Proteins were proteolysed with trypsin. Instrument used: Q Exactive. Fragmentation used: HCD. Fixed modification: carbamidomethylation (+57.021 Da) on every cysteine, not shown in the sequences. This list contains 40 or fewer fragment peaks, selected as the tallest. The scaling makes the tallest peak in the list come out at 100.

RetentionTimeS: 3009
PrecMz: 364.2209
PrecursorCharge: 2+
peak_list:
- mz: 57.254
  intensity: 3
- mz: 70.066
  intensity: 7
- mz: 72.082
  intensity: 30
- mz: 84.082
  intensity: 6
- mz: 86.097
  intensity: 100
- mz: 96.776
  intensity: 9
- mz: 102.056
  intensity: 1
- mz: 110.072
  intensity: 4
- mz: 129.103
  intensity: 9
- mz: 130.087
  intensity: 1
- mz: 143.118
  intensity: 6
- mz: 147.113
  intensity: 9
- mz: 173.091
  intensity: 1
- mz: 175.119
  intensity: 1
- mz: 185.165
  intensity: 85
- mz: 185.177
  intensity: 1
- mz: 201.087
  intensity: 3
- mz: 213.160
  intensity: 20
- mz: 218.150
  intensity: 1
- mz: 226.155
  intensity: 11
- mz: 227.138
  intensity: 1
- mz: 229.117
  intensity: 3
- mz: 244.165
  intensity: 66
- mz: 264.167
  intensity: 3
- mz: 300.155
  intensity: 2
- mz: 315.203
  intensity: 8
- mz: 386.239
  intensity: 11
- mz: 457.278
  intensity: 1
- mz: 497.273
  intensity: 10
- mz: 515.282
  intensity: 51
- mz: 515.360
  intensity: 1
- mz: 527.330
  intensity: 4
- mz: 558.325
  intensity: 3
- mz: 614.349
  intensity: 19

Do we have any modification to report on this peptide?
Nope.

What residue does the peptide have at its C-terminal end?
K (lysine).

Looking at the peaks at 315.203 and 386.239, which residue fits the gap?
The distance between the peaks is 71.036, which fits the residue mass of alanine (A), 71.037.

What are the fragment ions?
70.066 imm P | 72.082 imm V | 84.082 imm K-NH3 | 86.097 imm L/I | 102.056 imm E | 129.103 y1-H2O | 130.087 y1-NH3 | 147.113 y1 | 173.091 internal EA-CO | 185.165 a2 | 201.087 internal EA | 213.160 b2 | 226.155 y2-H2O | 227.138 y2-NH3 | 229.117 internal VE | 244.165 y2 | 300.155 internal VEA | 315.203 y3 | 386.239 y4 | 497.273 y5-H2O | 515.282 y5 | 614.349 y6

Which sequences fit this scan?
#1 LVEAAPK (0.99)

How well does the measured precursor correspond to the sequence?
m/z (calc) = 364.2211; error = -0.5 ppm.

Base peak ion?
m/z 86.097 represents imm L/I, namely the immonium ion of leucine or isoleucine.

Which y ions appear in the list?
y1, y2, y3, y4, y5 and y6.

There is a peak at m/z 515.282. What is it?
The peak at m/z 515.282 belongs to y5, i.e. the last 5 residues (EAAPK), charge 1+.